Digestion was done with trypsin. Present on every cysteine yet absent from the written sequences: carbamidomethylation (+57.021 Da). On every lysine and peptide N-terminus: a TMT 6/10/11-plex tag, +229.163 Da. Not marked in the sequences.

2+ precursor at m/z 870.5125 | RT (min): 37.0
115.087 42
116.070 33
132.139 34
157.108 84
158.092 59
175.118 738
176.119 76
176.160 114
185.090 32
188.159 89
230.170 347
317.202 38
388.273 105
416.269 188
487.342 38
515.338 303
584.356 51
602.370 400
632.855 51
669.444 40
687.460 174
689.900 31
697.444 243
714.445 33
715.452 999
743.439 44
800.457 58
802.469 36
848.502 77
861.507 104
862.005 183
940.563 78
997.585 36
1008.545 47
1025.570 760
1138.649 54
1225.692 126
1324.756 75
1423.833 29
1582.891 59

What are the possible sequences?
SVVSIPQGPSTIAVR (99%)

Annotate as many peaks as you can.
715.452 b5; 1025.570 y10; 175.118 y1; 602.370 b4; 230.170 whole tag; 515.338 b3; 697.444 b5-H2O; 416.269 b2; 862.005 parent-NH3++; 687.460 a5; 1225.692 y12; 388.273 a2; 861.507 parent-H2O++; 157.108 y1-H2O; 940.563 b7; 1324.756 y13; 158.092 y1-NH3; 800.457 y8; 1138.649 y11; 584.356 b4-H2O; 1008.545 y10-NH3; 743.439 y7; 317.202 b1; 487.342 a3; 997.585 b8; 185.090 internal-PS; 1423.833 y14